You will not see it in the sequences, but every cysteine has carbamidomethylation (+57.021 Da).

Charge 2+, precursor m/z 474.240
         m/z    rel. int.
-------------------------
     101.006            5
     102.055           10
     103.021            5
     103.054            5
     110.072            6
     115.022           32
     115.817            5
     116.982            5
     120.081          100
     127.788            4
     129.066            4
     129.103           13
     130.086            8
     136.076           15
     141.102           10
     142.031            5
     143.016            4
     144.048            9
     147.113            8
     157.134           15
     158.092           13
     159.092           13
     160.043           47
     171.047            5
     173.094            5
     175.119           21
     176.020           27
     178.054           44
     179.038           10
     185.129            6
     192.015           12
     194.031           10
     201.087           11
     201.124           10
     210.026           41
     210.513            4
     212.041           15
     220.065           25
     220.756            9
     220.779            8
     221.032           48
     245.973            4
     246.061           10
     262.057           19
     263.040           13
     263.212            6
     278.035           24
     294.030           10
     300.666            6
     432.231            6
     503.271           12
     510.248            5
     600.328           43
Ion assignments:
y1+ +R	175.119
y3+ +WA	432.231
y4+ +A	503.271
y5+ +P	600.328
y5++	300.666
b2+ +EA	201.087
y1-NH3+	158.092
a1+	102.055
a2+	173.094
immonium F	120.081
immonium W	159.092
Hits:
#1 EAFPAWAR, firm, 98%
Modified residues: none | Chemical formula: C45H62N12O11 | Calculated monoisotopic mass: 946.4661 Da | Bonds covered: 5 of 7 | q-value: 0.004 | Precursor neutral mass: 946.465 Da | Order not shown by the fragments: E1-A2, W6-A7

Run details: Protease: trypsin. Mass spectrometer: Orbitrap Fusion. Processing: isotope clusters collapsed and converted to charge 1; other peaks left as measured.